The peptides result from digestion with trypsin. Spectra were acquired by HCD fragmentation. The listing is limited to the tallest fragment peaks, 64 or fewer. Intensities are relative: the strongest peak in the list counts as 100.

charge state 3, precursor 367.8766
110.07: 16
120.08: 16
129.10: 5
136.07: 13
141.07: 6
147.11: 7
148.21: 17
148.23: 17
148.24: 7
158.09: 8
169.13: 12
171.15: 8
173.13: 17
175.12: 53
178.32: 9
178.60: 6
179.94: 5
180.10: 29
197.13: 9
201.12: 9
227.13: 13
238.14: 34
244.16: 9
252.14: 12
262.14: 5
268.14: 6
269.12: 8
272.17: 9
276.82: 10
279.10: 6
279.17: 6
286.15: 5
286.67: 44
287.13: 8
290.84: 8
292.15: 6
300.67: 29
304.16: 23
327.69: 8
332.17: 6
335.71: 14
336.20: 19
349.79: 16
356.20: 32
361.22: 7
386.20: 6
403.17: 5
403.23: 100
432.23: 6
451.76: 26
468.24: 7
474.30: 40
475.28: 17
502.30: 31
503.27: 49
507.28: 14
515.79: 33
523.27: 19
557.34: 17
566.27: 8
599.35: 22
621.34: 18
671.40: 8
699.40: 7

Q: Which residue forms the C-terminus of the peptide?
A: It is arginine (R).

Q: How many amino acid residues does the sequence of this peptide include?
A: Length: 9 residues.

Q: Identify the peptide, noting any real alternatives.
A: AQRFPVVER
P(correct): 0.99

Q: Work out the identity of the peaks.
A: y(1)+ at 175.12, y(2)+ at 304.16, y(3)+ at 403.23, y(4)+ at 502.30, y(5)+ at 599.35, y(7)++ at 451.76, y(8)++ at 515.79, b(3)+ at 356.20, b(3)++ at 178.60, b(4)+ at 503.27, b(4)++ at 252.14, b(5)++ at 300.67, b(6)+ at 699.40, y(1)-NH3+ at 158.09, y(2)-H2O+ at 286.15, y(2)-NH3+ at 287.13, y(3)-NH3+ at 386.20, y(8)-NH3++ at 507.28, b(5)-NH3++ at 292.15, a(4)+ at 475.28, a(6)+ at 671.40, int PV-CO at 169.13, int PV at 197.13, imm F at 120.08

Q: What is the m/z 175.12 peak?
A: The signal at m/z 175.12 is annotated y(1)+: the last residue (R), charge 1+.

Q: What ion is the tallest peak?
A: m/z 403.23 = y(3)+; the last 3 residues (VER), charge 1+.